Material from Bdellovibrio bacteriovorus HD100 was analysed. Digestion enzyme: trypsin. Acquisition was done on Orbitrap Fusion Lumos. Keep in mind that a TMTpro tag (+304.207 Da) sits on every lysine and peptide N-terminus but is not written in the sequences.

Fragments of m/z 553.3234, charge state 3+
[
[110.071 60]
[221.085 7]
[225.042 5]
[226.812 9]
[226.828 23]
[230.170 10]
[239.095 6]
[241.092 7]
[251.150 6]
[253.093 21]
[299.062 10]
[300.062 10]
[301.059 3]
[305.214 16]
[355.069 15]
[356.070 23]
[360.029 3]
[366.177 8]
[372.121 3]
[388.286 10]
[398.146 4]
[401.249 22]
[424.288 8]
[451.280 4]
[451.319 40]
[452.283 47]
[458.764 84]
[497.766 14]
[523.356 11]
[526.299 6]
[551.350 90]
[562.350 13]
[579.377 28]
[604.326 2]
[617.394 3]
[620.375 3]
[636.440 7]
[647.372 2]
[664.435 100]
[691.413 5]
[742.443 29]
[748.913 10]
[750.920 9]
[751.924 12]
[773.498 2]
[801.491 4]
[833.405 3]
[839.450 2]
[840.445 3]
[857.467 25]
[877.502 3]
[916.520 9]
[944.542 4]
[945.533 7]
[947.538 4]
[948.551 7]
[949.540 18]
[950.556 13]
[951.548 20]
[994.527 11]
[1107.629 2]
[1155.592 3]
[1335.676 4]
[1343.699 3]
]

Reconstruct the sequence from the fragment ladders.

With m/z 553.3234 and charge 3+, the precursor has a neutral mass of 1656.948 Da.

Series: y; read from: C-terminus; start: water plus a proton (19.018):
y1 451.319: +432.301 = K(+304.21)
y2 579.377: +128.058 = Q
y3 742.443: +163.066 = Y
y4 857.467: +115.024 = D
y5 994.527: +137.060 = H
From the last y ion up to MH+: 663.43 = residues not identified by this step

b ladder as read from the N-terminus, with a proton (1.007) as the base:
b1 452.283: +451.276 = F with the terminal +304.21
b2 551.350: +99.067 = V
b3 664.435: +113.085 = L/I
b4 801.491: +137.056 = H
b5 916.520: +115.029 = D
From the last b ion to the whole peptide (MH+, less water): 723.43 = residues not identified by this step

Matched peptide: FVLHDYQK. Calculated mass: 1656.948 Da. The ladders do not distinguish L from I.

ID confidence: 99%
Annotated peaks:
| m/z | ion |
|---|---|
| 110.07 | imm H |
| 251.15 | int. LH |
| 253.09 | int. HD |
| 305.21 | whole tag |
| 366.18 | int. LHD |
| 401.25 | b4++ |
| 424.29 | a1 |
| 451.32 | y1 |
| 452.28 | b1 |
| 458.76 | b5++ |
| 497.77 | y5++ |
| 523.36 | a2 |
| 551.35 | b2 |
| 562.35 | y2-NH3 |
| 579.38 | y2 |
| 604.33 | b7++ |
| 636.44 | a3 |
| 664.44 | b3 |
| 742.44 | y3 |
| 773.50 | a4 |
| 801.49 | b4 |
| 839.45 | y4-H2O |
| 840.45 | y4-NH3 |
| 857.47 | y4 |
| 916.52 | b5 |
| 994.53 | y5 |